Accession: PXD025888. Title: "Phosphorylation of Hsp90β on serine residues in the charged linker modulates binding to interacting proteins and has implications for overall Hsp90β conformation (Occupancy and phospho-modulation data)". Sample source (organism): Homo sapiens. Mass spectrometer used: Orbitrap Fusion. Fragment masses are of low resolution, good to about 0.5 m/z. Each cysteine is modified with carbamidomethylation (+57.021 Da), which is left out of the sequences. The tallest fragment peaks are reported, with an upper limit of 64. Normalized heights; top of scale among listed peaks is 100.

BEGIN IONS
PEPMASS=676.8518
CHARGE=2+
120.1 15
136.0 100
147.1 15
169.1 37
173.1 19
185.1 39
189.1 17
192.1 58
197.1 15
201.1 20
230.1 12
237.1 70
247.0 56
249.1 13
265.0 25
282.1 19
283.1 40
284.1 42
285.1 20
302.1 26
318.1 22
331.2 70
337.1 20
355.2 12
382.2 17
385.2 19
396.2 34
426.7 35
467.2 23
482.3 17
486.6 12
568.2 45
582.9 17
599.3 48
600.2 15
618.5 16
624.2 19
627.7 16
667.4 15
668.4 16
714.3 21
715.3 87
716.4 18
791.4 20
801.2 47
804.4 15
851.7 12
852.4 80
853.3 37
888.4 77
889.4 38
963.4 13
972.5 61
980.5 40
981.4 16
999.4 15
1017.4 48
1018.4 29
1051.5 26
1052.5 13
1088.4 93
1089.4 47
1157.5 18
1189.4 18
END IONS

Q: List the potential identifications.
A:
  TSLAQHFTAGPGR[Label:13C(6)15N(4)] (confident)

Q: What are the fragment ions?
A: 185.1 is y1+; 396.2 is y4+; 467.2 is y5+; 568.2 is y6+; 715.3 is y7+; 852.4 is y8+; 426.7 is y8++; 980.5 is y9+; 1051.5 is y10+; 582.9 is y11++; 189.1 is b2+; 302.1 is b3+; 963.4 is y9-NH3+; 284.1 is b3-H2O+; 355.2 is b4-H2O+; 120.1 is imm F; 716.4 is y7+ isotope; 853.3 is y8+ isotope; 981.4 is y9+ isotope; 1052.5 is y10+ isotope